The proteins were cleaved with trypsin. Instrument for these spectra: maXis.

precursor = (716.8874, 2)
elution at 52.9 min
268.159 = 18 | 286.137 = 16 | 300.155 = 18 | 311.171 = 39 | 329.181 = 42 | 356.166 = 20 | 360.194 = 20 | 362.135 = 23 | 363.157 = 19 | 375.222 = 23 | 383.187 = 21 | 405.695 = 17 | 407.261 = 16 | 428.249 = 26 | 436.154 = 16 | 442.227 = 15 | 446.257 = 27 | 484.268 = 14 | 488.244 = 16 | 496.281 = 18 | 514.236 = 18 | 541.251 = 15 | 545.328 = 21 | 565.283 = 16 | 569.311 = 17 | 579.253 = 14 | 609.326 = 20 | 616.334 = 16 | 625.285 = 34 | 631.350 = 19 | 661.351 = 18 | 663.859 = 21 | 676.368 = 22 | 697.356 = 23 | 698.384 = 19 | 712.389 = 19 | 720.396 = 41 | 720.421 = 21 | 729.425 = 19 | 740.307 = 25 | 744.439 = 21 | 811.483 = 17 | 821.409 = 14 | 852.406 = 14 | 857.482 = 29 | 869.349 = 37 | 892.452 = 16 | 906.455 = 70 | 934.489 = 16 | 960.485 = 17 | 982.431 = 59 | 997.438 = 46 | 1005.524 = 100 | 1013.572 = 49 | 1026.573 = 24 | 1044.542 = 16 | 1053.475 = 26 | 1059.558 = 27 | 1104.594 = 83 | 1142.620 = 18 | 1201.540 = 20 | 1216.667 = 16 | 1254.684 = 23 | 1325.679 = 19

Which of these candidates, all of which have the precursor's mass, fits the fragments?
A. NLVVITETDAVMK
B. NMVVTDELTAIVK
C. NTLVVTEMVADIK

Option: C; peptide: NTLVVTEMVADIK. Compare the matched b and y ions: 0 for A, 0 for B and 9 for C.

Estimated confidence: 0.99
Fragment assignments:
y3 375.222
y4 446.257
y5 545.328
y6 676.368
y8 906.455
y9 1005.524
y10 1104.594
b3 329.181
b4 428.249
b3-H2O 311.171
internal VAD 286.137
internal ADI 300.155
internal TEM 362.135